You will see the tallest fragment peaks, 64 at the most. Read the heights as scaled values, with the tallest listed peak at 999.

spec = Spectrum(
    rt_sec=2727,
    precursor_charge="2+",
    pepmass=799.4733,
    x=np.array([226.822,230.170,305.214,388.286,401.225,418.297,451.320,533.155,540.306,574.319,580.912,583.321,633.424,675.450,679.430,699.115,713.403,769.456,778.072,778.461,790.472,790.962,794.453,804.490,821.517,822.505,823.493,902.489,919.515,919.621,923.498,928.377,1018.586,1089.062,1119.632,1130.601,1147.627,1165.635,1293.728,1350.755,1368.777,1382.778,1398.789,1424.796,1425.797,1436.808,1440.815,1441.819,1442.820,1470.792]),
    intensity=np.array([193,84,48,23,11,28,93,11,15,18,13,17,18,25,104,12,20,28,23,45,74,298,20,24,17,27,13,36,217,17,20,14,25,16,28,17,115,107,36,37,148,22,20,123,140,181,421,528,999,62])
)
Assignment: (tmtpro)-LTREDVEK(tmtpro) - possible / (tmtpro)-ITREDVEK(tmtpro) - possible
Mass alone cannot separate the I and L versions.
Neutral mass: 1596.932 Da
Fragment annotation, assuming the first:
305.214,cleaved tag
418.297,b1
451.320,y1
540.306,y6++
574.319,b7++
675.450,b3
679.430,y3
790.472,precursor-H2O++
790.962,precursor-NH3++
794.453,y4
804.490,b4
902.489,b5-NH3
919.515,b5
923.498,y5
1018.586,b6
1119.632,a7
1130.601,b7-NH3
1147.627,b7

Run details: Digestion of the proteins employed trypsin. Tandem mass spectra were obtained on Orbitrap Fusion Lumos.